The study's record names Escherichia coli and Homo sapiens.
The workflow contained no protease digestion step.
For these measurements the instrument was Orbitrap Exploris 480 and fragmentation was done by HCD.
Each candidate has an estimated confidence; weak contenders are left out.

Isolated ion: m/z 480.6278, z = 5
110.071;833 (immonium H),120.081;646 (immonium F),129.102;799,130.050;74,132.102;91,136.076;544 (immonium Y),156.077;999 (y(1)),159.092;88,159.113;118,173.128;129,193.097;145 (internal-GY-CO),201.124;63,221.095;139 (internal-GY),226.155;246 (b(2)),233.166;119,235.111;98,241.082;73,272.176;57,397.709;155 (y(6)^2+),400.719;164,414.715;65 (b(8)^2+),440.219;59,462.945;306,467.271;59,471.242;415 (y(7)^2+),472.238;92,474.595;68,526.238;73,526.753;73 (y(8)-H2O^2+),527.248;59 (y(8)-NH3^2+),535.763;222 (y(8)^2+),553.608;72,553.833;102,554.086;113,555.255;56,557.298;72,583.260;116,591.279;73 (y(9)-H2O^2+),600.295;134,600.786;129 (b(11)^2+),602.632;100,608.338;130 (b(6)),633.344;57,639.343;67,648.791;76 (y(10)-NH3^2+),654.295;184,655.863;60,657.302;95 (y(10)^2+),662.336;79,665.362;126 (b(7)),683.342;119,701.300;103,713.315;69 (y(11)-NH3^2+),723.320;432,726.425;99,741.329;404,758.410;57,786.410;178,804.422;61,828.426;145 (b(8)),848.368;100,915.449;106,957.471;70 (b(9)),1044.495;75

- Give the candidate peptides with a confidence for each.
  PKGPVEGYEENEEFLRTMHH (prob. 0.99)

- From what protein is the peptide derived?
  Multifunctional methyltransferase subunit TRM112-like protein (TRMT112, Q9UI30, Homo sapiens), residues 67 to 86.

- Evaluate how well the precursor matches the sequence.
  The error is +0.6 ppm relative to the theoretical m/z of 480.6275.

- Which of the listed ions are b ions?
  b2, b6, b7, b8, b9 and b11.

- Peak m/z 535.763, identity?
  The identity of the m/z 535.763 peak is y(8)^2+: the last 8 residues (EFLRTMHH), charge 2+.